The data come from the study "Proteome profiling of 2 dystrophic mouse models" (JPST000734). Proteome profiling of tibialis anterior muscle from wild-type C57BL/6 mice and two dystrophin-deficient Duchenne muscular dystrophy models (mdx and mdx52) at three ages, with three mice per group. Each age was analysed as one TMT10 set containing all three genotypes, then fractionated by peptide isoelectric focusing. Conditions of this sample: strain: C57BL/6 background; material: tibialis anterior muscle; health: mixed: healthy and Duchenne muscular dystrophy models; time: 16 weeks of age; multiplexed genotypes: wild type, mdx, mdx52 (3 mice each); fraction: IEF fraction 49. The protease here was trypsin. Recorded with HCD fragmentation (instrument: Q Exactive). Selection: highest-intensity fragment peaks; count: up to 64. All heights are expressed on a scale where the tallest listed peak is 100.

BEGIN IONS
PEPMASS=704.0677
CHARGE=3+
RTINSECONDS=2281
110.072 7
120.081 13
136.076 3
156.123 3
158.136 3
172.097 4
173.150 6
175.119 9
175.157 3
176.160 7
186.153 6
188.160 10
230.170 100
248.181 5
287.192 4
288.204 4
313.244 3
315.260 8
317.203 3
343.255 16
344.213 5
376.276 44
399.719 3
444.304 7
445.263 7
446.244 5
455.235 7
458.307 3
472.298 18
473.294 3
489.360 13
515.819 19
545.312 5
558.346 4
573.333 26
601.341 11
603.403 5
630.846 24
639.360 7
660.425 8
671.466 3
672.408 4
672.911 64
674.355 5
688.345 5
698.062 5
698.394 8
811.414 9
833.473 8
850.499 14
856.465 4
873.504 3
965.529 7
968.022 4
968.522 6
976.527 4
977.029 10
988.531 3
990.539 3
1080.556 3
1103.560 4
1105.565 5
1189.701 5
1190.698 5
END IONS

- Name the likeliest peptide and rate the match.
  [TMT6plex]-GGTLK[TMT6plex]DDDW[Trp->Kynurenin]GNIK[TMT6plex], probability 90%

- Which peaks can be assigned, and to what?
  230.170: whole tag; 287.192: b1+; 344.213: b2+; 376.276: y1+; 445.263: b3+; 458.307: b5++; 489.360: y2+; 515.819: b6++; 558.346: b4+; 573.333: b7++; 603.403: y3+; 630.846: b8++; 660.425: y4+; 698.062: parent-H2O+++; 698.394: parent-NH3+++; 811.414: b11++; 833.473: y10++; 850.499: y5+; 965.529: y6+; 1080.556: y7+